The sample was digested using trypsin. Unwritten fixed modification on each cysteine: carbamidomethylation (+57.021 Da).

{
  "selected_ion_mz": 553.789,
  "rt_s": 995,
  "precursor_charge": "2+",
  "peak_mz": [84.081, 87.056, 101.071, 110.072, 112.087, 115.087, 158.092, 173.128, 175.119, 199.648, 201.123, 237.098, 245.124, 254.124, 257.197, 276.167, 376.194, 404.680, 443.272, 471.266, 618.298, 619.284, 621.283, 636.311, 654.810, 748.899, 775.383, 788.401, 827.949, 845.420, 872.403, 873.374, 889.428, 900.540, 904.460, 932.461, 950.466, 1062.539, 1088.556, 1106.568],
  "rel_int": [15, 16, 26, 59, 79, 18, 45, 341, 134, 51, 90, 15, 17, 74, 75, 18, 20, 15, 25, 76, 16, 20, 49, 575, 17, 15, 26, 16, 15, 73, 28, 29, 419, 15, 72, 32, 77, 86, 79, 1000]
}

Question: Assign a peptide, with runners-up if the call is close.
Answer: {"TVNRPYGGSR": 0.99}

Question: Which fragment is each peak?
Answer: 87.056 -> imm. N; 112.087 -> imm. R-NH3; 158.092 -> y1-NH3; 173.128 -> a2; 175.119 -> y1; 201.123 -> b2; 245.124 -> y2-NH3; 376.194 -> y4; 443.272 -> a4; 471.266 -> b4; 618.298 -> y6-H2O; 619.284 -> y6-NH3; 636.311 -> y6; 775.383 -> y7-NH3; 788.401 -> b7; 845.420 -> b8; 889.428 -> y8-NH3; 904.460 -> a9; 932.461 -> b9; 1106.568 -> precursor

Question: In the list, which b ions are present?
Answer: b2, b4, b7, b8 and b9.